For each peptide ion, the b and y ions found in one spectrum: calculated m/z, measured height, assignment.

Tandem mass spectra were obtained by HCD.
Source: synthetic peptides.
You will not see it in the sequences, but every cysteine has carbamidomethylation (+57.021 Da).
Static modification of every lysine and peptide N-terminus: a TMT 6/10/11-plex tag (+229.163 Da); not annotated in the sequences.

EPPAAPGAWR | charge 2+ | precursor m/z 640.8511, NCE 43
175.119 : 490 (y1)
293.658 : 20 (y5²⁺)
359.213 : 1000 (b1)
432.235 : 40 (y3)
456.266 : 180 (b2)
461.748 : 40 (y9²⁺)
489.257 : 30 (y4)
586.310 : 310 (y5)
624.355 : 190 (b4)
657.347 : 120 (y6)
695.393 : 160 (b5)
728.384 : 100 (y7)
825.437 : 160 (y8)
849.467 : 20 (b7)
920.504 : 20 (b8)
922.489 : 360 (y9)

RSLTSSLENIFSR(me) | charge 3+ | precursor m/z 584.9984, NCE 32
189.135 : 330 (y1)
193.639 : 40 (b1²⁺)
237.155 : 110 (b2²⁺)
268.663 : 20 (y4²⁺)
276.167 : 170 (y2)
293.697 : 50 (b3²⁺)
325.685 : 20 (y5²⁺)
344.221 : 110 (b4²⁺)
386.271 : 10 (b1)
387.737 : 130 (b5²⁺)
390.206 : 20 (y6²⁺)
423.235 : 600 (y3)
431.253 : 410 (b6²⁺)
446.748 : 20 (y7²⁺)
473.303 : 30 (b2)
487.795 : 450 (b7²⁺)
536.319 : 260 (y4)
552.317 : 980 (b8²⁺)
609.338 : 1000 (b9²⁺)
650.362 : 600 (y5)
665.880 : 370 (b10²⁺)
687.435 : 20 (b4)
739.414 : 130 (b11²⁺)
779.405 : 370 (y6)
782.930 : 100 (b12²⁺)
861.499 : 90 (b6)
892.489 : 90 (y7)
974.583 : 40 (b7)
979.521 : 60 (y8)
1066.553 : 40 (y9)
1103.626 : 30 (b8)
1167.600 : 20 (y10)
1217.669 : 50 (b9)
1280.684 : 20 (y11)
1367.717 : 10 (y12)

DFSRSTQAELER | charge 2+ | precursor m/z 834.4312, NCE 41
175.119 : 1000 (y1)
304.162 : 80 (y2)
345.197 : 360 (b1)
417.246 : 280 (y3)
492.266 : 120 (b2)
526.272 : 60 (b7²⁺)
545.286 : 10 (y9²⁺)
546.288 : 40 (y4)
561.791 : 60 (b8²⁺)
579.298 : 90 (b3)
588.802 : 40 (y10²⁺)
617.325 : 90 (y5)
626.312 : 300 (b9²⁺)
662.336 : 590 (y11²⁺)
682.854 : 70 (b10²⁺)
735.399 : 50 (b4)
745.384 : 50 (y6)
747.375 : 150 (b11²⁺)
846.432 : 90 (y7)
923.478 : 40 (b6)
933.464 : 230 (y8)
1051.537 : 30 (b7)
1122.574 : 60 (b8)
1251.617 : 150 (b9)
1323.665 : 20 (y11)
1364.701 : 30 (b10)
1493.743 : 110 (b11)

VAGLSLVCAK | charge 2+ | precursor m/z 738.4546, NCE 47
329.239 : 1000 (b1)
376.276 : 400 (y1)
400.276 : 510 (b2)
447.313 : 240 (y2)
457.297 : 750 (b3)
570.381 : 400 (b4)
607.344 : 250 (y3)
657.413 : 500 (b5)
706.412 : 90 (y4)
770.497 : 130 (b6)
819.496 : 30 (y5)
869.566 : 50 (b7)
906.528 : 40 (y6)
1029.596 : 10 (b8)
1147.671 : 20 (y9)

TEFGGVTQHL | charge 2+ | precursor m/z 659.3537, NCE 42
269.161 : 930 (y2)
331.218 : 230 (b1)
397.219 : 10 (y3)
460.260 : 540 (b2)
498.267 : 20 (y4)
607.329 : 200 (b3)
664.350 : 240 (b4)
721.372 : 1000 (b5)
820.440 : 420 (b6)
921.488 : 180 (b7)
1049.547 : 90 (b8)

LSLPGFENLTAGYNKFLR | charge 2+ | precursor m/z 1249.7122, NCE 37
175.119 : 110 (y1)
288.203 : 20 (y2)
343.254 : 340 (b1)
430.286 : 1000 (b2)
435.271 : 20 (y3)
543.370 : 540 (b3)
640.423 : 30 (b4)
697.445 : 70 (b5)
763.438 : 30 (y11²⁺)
792.529 : 30 (y4)
844.513 : 50 (b6)
901.494 : 10 (y13²⁺)
906.572 : 30 (y5)
973.556 : 60 (b7)
978.531 : 270 (y15²⁺)
1032.580 : 20 (b15²⁺)
1035.073 : 40 (y16²⁺)
1078.589 : 40 (y17²⁺)
1087.599 : 60 (b8)
1106.114 : 20 (b16²⁺)
1126.657 : 90 (y7)
1162.656 : 40 (b17²⁺)
1197.694 : 90 (y8)
1200.683 : 40 (b9)
1298.742 : 110 (y9)
1301.730 : 20 (b10)
1372.767 : 20 (b11)
1411.826 : 40 (y10)
1525.869 : 90 (y11)
1654.911 : 40 (y12)
1801.980 : 20 (y13)
1859.001 : 30 (y14)
1956.054 : 180 (y15)

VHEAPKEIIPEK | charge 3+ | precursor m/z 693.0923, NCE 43
233.652 : 20 (b2²⁺)
298.174 : 20 (b3²⁺)
301.689 : 20 (y3²⁺)
329.239 : 830 (b1)
333.692 : 30 (b4²⁺)
376.276 : 650 (y1)
466.298 : 370 (b2)
505.318 : 130 (y2)
560.848 : 80 (b6²⁺)
595.340 : 470 (b3)
602.371 : 1000 (y3)
625.369 : 310 (b7²⁺)
657.924 : 10 (y7²⁺)
666.377 : 270 (b4)
681.911 : 90 (b8²⁺)
706.450 : 80 (y8²⁺)
715.455 : 150 (y4)
738.453 : 20 (b9²⁺)
741.968 : 40 (y9²⁺)
806.490 : 10 (y10²⁺)
828.539 : 30 (y5)
875.019 : 20 (y11²⁺)
957.582 : 20 (y6)
1249.730 : 20 (b7)

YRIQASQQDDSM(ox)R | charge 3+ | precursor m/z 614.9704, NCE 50
175.119 : 1000 (y1)
275.171 : 337 (b2²⁺)
331.713 : 62 (b3²⁺)
393.234 : 337 (b1)
395.742 : 200 (b4²⁺)
409.186 : 38 (y3)
431.261 : 88 (b5²⁺)
474.777 : 213 (b6²⁺)
538.806 : 238 (b7²⁺)
549.335 : 100 (b2)
602.835 : 75 (b8²⁺)
639.240 : 12 (y5)
660.349 : 137 (b9²⁺)
662.419 : 162 (b3)
717.862 : 88 (b10²⁺)
790.477 : 38 (b4)
861.514 : 25 (b5)
948.546 : 62 (b6)
1076.605 : 25 (b7)

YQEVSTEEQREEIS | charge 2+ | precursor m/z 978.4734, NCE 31
219.134 : 40 (y2)
393.234 : 440 (b1)
521.292 : 270 (b2)
633.320 : 60 (y5)
650.335 : 440 (b3)
740.367 : 250 (b10²⁺)
749.403 : 380 (b4)
761.379 : 440 (y6)
804.889 : 180 (b11²⁺)
836.435 : 150 (b5)
869.410 : 1000 (b12²⁺)
890.421 : 190 (y7)
925.952 : 860 (b13²⁺)
937.483 : 80 (b6)
1019.464 : 50 (y8)
1066.525 : 180 (b7)
1120.512 : 70 (y9)
1195.568 : 220 (b8)
1207.544 : 140 (y10)
1306.612 : 130 (y11)
1323.627 : 40 (b9)
1435.655 : 50 (y12)
1563.713 : 50 (y13)

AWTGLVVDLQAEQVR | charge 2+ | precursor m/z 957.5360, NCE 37
175.119 : 350 (y1)
274.187 : 60 (y2)
301.207 : 1000 (b1)
402.246 : 230 (y3)
487.287 : 420 (b2)
531.289 : 40 (y4)
588.334 : 210 (b3)
602.326 : 70 (y5)
645.356 : 230 (b4)
758.440 : 320 (b5)
843.468 : 600 (y7)
857.508 : 230 (b6)
956.577 : 80 (b7)
1057.564 : 90 (y9)
1071.604 : 200 (b8)
1156.632 : 70 (y10)
1184.688 : 30 (b9)
1269.716 : 30 (y11)
1312.746 : 10 (b10)
1326.738 : 70 (y12)
1427.785 : 50 (y13)

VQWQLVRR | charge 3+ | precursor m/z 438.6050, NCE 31
166.114 : 20 (y2²⁺)
175.119 : 880 (y1)
215.648 : 40 (y3²⁺)
272.190 : 40 (y4²⁺)
329.239 : 210 (b1)
331.220 : 50 (y2)
336.219 : 50 (y5²⁺)
429.259 : 60 (y6²⁺)
457.297 : 1000 (b2)
493.288 : 180 (y7²⁺)
543.373 : 120 (y4)
570.348 : 470 (b7²⁺)
643.377 : 340 (b3)
671.431 : 60 (y5)
771.435 : 220 (b4)
884.519 : 70 (b5)
983.588 : 80 (b6)
985.569 : 50 (y7)